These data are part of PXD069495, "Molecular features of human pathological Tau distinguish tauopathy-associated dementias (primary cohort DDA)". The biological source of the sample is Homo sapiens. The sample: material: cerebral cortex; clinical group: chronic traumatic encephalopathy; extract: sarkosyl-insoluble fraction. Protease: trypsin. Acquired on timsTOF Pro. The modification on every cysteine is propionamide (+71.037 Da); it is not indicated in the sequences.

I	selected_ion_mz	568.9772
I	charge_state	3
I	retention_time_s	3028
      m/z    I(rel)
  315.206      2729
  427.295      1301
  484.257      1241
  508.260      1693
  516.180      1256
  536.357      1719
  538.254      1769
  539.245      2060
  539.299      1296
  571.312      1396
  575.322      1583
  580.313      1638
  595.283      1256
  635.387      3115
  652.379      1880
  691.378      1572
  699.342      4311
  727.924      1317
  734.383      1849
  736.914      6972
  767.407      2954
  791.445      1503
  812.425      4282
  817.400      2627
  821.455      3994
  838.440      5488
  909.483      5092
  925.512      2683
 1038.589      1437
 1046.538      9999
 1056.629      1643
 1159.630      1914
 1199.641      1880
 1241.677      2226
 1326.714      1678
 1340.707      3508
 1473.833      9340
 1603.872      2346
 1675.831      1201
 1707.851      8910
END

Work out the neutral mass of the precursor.
1703.910 Da, found by subtracting 1.00728 from the m/z and multiplying the difference by 3.

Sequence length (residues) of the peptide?
Peptide length = 16 residues.

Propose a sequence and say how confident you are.
TMSLILHAADISHPAK
ID confidence: almost certain

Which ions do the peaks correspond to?
y3 315.21, internal-SLIL 427.30, y5 539.30, y11-H2O++ 571.31, y11++ 580.31, y6 652.38, y14-H2O++ 727.92, y14++ 736.91, y7 767.41, y8 838.44, y9 909.48, y10 1046.54, y11 1159.63, y15 1603.87

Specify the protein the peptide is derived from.
Dual specificity calcium/calmodulin-dependent 3',5'-cyclic nucleotide phosphodiesterase 1A (PDE1A, P54750), residues 357 to 372.

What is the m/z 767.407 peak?
The identity of the m/z 767.407 peak is y7: the last 7 residues (DISHPAK), charge 1+.